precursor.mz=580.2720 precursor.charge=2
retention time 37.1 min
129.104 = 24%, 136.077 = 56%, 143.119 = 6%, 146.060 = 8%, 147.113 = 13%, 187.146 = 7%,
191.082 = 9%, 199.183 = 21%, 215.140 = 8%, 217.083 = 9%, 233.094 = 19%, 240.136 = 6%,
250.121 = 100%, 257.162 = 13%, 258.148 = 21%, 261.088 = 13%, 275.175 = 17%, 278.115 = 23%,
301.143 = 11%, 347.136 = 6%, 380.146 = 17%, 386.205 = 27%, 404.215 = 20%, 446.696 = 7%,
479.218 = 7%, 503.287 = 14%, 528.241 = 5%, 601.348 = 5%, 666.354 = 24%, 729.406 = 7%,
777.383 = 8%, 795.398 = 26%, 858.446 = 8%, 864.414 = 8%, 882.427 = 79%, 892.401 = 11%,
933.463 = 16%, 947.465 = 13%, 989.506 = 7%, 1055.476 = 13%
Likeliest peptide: NYSEYVEQK (high)
Modifications: none
Elemental formula: C51H74N12O19
Theoretical neutral mass: 1158.5193 Da
Precursor mass error: +8.7 ppm
Bonds covered: 7 of 8
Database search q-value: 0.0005
Measured neutral mass: 1158.529 Da
Stretches of unproven order: N1-Y2
Fragment annotation:
147.113  y1
275.175  y2
404.215  y3
503.287  y4
666.354  y5
795.398  y6
882.427  y7
278.115  b2
129.104  y1-H2O
257.162  y2-H2O
258.148  y2-NH3
386.205  y3-H2O
777.383  y6-H2O
864.414  y7-H2O
261.088  b2-NH3
347.136  b3-H2O
250.121  a2
217.083  int. SE
380.146  int. YSE
479.218  int. SEYV
136.077  Imm-Y

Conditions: Proteolysis: trypsin. Recorded with HCD fragmentation (instrument: Orbitrap Fusion Lumos).